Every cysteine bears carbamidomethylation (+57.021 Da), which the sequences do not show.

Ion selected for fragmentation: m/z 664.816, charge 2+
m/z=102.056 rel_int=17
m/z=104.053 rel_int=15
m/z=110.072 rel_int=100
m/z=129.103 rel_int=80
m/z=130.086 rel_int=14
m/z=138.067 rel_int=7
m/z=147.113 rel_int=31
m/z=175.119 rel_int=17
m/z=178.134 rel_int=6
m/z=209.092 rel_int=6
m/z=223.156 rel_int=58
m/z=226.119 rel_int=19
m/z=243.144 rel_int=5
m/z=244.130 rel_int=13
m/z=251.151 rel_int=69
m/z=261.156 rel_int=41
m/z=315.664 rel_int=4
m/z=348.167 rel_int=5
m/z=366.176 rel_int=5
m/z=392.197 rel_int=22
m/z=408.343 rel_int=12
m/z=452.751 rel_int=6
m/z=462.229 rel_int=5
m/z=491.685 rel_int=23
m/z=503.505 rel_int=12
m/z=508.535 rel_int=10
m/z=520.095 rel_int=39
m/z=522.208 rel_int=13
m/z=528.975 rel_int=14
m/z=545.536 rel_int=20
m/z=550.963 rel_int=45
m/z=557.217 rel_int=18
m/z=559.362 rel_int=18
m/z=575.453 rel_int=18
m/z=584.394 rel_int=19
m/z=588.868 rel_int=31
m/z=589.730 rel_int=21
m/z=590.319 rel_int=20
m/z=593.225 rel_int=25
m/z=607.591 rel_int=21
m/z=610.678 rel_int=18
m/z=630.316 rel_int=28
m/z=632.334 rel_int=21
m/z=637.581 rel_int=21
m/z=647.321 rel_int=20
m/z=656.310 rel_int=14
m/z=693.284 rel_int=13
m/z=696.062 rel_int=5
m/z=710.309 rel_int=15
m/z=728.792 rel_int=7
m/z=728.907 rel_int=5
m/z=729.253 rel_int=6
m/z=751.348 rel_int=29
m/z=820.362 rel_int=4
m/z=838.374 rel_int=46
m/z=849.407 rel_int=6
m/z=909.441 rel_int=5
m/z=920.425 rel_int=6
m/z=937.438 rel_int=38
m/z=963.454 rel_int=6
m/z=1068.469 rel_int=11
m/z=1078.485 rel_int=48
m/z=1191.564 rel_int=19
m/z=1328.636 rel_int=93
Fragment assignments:
mz,ion
110.072,imm(H)
1328.636,precursor
129.103,y1-H2O
251.151,b2
223.156,a2
1078.485,y9
838.374,b7
261.156,y2
937.438,b8
147.113,y1
392.197,y3
1191.564,y10
102.056,imm(E)
710.309,b6
104.053,imm(M)
656.310,precursor-NH3++
130.086,y1-NH3
693.284,b6-NH3
244.130,y2-NH3
1068.469,b9
963.454,y8
849.407,y7
909.441,a8
348.167,b3-H2O
366.176,b3
243.144,y2-H2O
820.362,b7-H2O
Proposed peptides: {"HLDNTEQVMNK": "99%"}
Protein: Syntaxin, putative (Tb10.61.1980, Q388D5) | Location: 265-275 | Residues whose order the peaks leave open: T5-E6

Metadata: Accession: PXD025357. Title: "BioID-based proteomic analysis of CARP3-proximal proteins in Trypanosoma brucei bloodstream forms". The analysed material came from Trypanosoma brucei. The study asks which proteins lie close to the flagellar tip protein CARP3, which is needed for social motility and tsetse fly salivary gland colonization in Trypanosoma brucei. Conditions of this sample: material: cells; time: bloodstream form. The digest was prepared with trypsin. The spectra were recorded on Q Exactive. The software merged each recognised isotope cluster into one peak at charge 1.